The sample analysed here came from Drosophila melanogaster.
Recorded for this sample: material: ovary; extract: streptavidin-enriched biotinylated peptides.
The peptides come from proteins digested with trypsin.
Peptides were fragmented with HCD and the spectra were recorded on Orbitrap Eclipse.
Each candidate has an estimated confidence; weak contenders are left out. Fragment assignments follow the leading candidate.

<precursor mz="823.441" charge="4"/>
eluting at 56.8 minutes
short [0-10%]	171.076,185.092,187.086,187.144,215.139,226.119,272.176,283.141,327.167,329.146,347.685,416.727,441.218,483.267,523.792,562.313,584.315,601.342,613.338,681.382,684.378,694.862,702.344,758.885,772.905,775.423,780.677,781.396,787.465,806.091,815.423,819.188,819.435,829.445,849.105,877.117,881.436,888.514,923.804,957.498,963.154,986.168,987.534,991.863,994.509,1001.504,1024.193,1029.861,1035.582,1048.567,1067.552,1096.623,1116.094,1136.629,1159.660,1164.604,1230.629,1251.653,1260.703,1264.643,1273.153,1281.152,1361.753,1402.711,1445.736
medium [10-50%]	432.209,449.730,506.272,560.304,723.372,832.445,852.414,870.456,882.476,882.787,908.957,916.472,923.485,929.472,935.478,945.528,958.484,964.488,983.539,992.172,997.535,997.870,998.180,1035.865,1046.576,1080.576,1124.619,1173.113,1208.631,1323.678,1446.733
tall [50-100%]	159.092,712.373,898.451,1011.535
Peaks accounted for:
y4 562.313
y6 775.423
y7 832.445
y7^2 416.727
y8 945.528
y9 1046.576
y9^2 523.792
y10 1159.660
y11 1260.703
y12 1361.753
y12^2 681.382
y26^3 997.535
b15^2 852.414
b16^2 908.957
y7-17 815.423
b3-18 283.141
b10-17 1080.576
b21-18^2 1164.604
parent-17^4 819.188
parent-17^4 13C 819.435
y26^3 13C 997.870
Rank 1: GDKPTTIVREFTDNELITTLTIGNVKC(cam)VR (confidence 0.90)
Calculated monoisotopic mass: 3289.7340 Da | Intensity explained: 17% | Backbone bonds with an ion: 11 of 28 | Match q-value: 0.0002 | From protein: Fatty acid-binding protein, muscle (fabp, Q9VGM2) | Location: 97-125 | Species: Drosophila melanogaster | Measured neutral mass: 3289.735 Da | Order not shown by the fragments: G1-K3, P4-E15, N24-V25, K26-R29